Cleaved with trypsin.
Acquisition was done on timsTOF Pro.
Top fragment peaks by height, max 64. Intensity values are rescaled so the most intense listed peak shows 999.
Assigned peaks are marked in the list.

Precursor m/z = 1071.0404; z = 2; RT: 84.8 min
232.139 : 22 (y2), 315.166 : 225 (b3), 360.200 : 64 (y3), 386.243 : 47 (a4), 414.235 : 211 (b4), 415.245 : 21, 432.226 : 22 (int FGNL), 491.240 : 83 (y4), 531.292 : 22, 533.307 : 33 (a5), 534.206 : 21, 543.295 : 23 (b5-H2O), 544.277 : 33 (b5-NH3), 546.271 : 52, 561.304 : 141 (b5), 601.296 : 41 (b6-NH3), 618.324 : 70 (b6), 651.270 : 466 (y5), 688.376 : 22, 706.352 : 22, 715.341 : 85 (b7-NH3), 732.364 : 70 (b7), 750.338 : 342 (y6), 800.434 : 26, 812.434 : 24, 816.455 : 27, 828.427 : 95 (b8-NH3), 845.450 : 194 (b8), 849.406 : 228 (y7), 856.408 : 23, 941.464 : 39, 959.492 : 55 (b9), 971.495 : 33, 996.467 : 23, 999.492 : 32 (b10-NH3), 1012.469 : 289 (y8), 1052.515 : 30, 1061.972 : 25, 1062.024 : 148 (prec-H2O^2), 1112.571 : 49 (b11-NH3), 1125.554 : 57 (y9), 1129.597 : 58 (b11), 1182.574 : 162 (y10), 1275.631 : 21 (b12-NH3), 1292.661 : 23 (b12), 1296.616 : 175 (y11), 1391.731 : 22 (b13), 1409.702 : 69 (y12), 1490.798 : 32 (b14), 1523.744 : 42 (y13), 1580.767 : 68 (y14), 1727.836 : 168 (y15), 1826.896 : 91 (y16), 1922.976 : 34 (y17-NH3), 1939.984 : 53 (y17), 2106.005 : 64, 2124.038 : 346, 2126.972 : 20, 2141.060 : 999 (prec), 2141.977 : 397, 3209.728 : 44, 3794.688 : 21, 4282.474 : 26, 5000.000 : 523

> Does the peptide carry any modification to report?
Yes, the peptide has carbamidomethylation on C15.

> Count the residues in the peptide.
A total of 19 residues.

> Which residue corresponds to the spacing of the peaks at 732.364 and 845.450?
The residue mass of leucine or isoleucine (L/I) is 113.084, which matches the gap of 113.086.

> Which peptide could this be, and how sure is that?
SNLVFGNLNGLYVVC[Carbamidomethyl]MQGR (secure)